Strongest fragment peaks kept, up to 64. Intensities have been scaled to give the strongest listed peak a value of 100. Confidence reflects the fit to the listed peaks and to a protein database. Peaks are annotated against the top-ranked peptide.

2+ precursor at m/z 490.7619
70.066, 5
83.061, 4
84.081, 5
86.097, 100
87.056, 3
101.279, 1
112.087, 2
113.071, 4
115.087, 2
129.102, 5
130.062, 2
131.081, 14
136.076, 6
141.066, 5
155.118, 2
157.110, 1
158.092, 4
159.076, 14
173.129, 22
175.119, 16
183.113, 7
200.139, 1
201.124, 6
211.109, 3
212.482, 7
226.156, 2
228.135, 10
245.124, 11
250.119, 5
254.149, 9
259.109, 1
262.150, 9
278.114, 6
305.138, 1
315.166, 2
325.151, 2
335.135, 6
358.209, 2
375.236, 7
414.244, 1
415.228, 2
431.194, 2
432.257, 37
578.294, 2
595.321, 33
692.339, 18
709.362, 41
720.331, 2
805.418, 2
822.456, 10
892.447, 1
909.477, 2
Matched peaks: 175.12 y1 +R | 262.15 y2 +S | 375.24 y3 +L | 432.26 y4 +G | 595.32 y5 +Y | 709.36 y6 +N | 822.46 y7 +L | 909.48 y8 +S | 159.08 b2 +AS | 157.11 y1-H2O | 158.09 y1-NH3 | 245.12 y2-NH3 | 358.21 y3-NH3 | 414.24 y4-H2O | 415.23 y4-NH3 | 578.29 y5-NH3 | 692.34 y6-NH3 | 805.42 y7-NH3 | 892.45 y8-NH3 | 141.07 b2-H2O | 254.15 b3-H2O | 131.08 a2 | 173.13 internal SL-CO | 183.11 internal SL-H2O | 200.14 internal LN-CO | 201.12 internal SL | 228.14 internal LN | 250.12 internal NY-CO | 278.11 internal NY | 315.17 internal SLN | 335.14 internal NYG | 86.10 immonium L/I | 87.06 immonium N | 112.09 immonium R-NH3 | 136.08 immonium Y
Matches:
1. ASLNYGLSR [0.99]
Mods: none
Calculated mass: 979.5087 Da
Mass error: +0.6 ppm
Share of listed intensity explained: 90%
Backbone bonds with an ion: 8 of 8
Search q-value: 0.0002
Source protein: Isocitrate dehydrogenase [NADP] (SAMN04488557_1173, A0A1I7N371)
Protein positions: 193-201
Order not fixed by the main ion series: none

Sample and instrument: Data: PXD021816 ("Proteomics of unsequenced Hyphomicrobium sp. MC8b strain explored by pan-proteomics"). The biological source of the sample is Hyphomicrobium sp. MC8b. Sample details: strain: MC8b; material: cells; medium: mineral minimal medium; time: exponential phase; genome: PRJEB40967. enzyme=trypsin. Instrument of acquisition: Q Exactive HF.